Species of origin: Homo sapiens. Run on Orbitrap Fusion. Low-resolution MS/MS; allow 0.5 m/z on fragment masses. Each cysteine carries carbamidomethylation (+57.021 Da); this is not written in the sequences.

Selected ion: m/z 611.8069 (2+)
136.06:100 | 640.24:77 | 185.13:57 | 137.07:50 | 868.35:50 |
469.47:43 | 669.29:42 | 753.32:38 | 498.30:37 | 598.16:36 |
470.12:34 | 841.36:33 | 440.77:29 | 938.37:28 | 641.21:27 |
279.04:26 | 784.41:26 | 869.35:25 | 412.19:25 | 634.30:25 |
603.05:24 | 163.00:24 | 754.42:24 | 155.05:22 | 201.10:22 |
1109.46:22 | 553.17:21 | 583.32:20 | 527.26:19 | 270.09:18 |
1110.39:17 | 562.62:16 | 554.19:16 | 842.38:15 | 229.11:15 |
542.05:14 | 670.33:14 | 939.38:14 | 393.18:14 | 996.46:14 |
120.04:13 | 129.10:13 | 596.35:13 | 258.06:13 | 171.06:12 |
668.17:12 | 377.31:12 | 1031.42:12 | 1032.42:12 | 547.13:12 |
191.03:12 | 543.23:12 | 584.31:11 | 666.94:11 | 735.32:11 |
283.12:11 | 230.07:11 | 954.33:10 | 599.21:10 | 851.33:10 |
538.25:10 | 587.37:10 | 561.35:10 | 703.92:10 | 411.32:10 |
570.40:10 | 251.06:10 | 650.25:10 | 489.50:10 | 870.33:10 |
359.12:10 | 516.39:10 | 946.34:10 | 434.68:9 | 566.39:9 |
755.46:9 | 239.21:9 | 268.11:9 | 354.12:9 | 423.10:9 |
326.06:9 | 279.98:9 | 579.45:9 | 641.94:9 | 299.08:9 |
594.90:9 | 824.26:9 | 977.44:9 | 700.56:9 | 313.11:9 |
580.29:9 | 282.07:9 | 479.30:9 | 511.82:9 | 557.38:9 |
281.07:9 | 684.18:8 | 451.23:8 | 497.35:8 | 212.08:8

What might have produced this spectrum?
{"IGGGPGDAADVQR[+10.0083]": "near certain, 99%"}

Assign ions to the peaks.
171.06 (b2) | 185.13 (y1) | 313.11 (y2) | 354.12 (a5) | 412.19 (y3) | 470.12 (y9^2+) | 498.30 (y10^2+) | 527.26 (y4) | 598.16 (y5) | 599.21 (y5 13C) | 603.05 (precursor-H2O^2+) | 669.29 (y6) | 670.33 (y6 13C) | 784.41 (y7) | 841.36 (y8) | 842.38 (y8 13C) | 938.37 (y9) | 939.38 (y9 13C) | 977.44 (y10-H2O) | 1109.46 (y12) | 1110.39 (y12 13C)

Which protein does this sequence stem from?
Ribosomal protein S6 kinase beta-2 (RPS6KB2, Q9UBS0), residues 312 to 324.